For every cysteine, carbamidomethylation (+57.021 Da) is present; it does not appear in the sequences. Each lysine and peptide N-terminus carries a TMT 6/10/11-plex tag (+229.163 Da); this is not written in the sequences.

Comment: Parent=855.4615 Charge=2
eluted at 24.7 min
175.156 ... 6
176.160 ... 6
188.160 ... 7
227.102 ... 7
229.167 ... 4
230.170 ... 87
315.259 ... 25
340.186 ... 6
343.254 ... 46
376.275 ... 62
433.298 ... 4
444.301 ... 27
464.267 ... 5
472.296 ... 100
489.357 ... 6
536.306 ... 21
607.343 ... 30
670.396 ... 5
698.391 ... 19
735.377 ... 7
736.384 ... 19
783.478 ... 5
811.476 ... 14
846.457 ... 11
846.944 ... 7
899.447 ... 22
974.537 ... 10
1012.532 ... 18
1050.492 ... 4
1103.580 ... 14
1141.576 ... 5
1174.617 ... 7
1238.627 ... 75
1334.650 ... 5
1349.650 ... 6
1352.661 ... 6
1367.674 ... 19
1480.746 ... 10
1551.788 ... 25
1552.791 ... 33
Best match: LEPELYEACK, 0.99
Mods: only the fixed ones; Chemical formula: C71[13C]8H126N14[15N]2O23S; Mass error: -1.6 ppm; Cleavages seen: 9 of 9; Protein: Golgi apparatus protein 1 (GLG1, Q02391); Position in protein: 781-790; Measured neutral mass: 1708.908 Da
Assigned peaks: 227.102 internal EP | 230.170 cleaved tag | 315.259 a1 | 340.186 internal PEL | 343.254 b1 | 376.275 y1 | 444.301 a2 | 472.296 b2 | 536.306 y2 | 607.343 y3 | 670.396 a4 | 698.391 b4 | 736.384 y4 | 783.478 a5 | 811.476 b5 | 846.457 prec-18^2+ | 846.944 prec-17^2+ | 899.447 y5 | 974.537 b6 | 1012.532 y6 | 1103.580 b7 | 1141.576 y7 | 1174.617 b8 | 1238.627 y8 | 1334.650 b9 | 1349.650 y9-18 | 1367.674 y9

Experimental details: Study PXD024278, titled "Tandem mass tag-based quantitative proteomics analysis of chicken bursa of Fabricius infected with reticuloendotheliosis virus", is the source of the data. The material is from Gallus gallus. Sample details: strain: specific-pathogen-free chicken; material: bursa of Fabricius; fraction: 5. Digestion: trypsin. MS/MS on Q Exactive Plus, fragmentation by HCD.